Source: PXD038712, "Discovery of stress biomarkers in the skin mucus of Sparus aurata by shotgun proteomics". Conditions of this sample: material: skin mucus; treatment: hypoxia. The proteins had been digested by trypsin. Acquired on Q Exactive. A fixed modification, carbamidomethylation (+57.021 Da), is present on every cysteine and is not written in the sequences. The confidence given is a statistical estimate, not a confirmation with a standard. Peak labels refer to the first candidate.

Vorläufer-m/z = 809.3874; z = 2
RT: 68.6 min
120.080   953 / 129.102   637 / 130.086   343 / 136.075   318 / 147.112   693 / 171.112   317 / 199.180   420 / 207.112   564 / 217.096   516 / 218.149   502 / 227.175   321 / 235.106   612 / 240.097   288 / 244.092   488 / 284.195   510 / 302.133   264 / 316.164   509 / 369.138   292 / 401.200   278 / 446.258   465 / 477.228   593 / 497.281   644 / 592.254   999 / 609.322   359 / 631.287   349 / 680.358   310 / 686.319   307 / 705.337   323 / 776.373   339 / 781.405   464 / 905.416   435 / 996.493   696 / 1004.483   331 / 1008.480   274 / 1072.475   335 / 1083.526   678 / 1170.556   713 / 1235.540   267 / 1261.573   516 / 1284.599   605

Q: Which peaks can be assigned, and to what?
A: y1 (147.112), y2 (218.149), y4 (446.258), y5 (609.322), y6 (680.358), y7 (781.405), y9 (996.493), y10 (1083.526), y11 (1170.556), y12 (1284.599), b2 (235.106), y1-H2O (129.102), y1-NH3 (130.086), b2-H2O (217.096), b3-H2O (316.164), a2 (207.112), Imm-F (120.080), Imm-Y (136.075)

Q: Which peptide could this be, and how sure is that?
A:
* FSVNSSSQTAYDIAK (99%)

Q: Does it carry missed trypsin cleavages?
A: It has none.